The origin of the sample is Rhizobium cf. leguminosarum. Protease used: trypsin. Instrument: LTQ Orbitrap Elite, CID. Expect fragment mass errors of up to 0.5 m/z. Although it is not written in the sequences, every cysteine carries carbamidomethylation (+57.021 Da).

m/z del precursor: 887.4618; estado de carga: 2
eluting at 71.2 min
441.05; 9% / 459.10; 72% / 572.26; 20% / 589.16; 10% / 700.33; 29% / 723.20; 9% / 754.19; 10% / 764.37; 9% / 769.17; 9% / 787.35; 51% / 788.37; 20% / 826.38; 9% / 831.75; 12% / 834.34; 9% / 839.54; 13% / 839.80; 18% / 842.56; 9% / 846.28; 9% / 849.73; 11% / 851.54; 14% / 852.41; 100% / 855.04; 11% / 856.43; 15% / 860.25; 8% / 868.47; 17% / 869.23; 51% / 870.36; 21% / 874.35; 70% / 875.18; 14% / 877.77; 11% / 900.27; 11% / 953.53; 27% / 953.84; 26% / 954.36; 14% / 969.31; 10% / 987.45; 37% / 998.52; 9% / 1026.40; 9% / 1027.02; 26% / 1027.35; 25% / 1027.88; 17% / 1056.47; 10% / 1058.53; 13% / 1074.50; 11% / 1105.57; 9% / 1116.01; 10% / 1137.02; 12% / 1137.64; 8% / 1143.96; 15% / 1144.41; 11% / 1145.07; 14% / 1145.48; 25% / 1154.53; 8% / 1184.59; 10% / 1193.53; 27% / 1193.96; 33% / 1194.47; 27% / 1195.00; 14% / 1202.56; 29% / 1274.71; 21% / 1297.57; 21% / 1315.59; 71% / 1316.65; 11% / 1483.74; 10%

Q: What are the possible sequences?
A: LADSIESAISSGALPAGSK
Confidence: 99%

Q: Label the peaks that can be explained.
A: 459.10 y5 | 572.26 y6 | 700.33 y8 | 787.35 y9 or b8 | 856.43 y10-18 | 874.35 y10 | 875.18 y10 M+1 | 900.27 b9 | 987.45 y11 | 1056.47 b11-18 | 1058.53 y12 | 1074.50 b11 | 1145.48 y13 | 1184.59 b13-18 | 1202.56 b13 | 1274.71 y14 | 1297.57 b14-18 | 1315.59 b14 | 1316.65 b14 M+1 | 1483.74 b16

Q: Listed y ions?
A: y5, y6, y8, y10, y11, y12, y13 and y14.

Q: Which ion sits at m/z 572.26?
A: You are looking at y6 at m/z 572.26, which corresponds to the last 6 residues (LPAGSK), charge 1+.

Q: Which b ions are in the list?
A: b9, b11, b13, b14 and b16.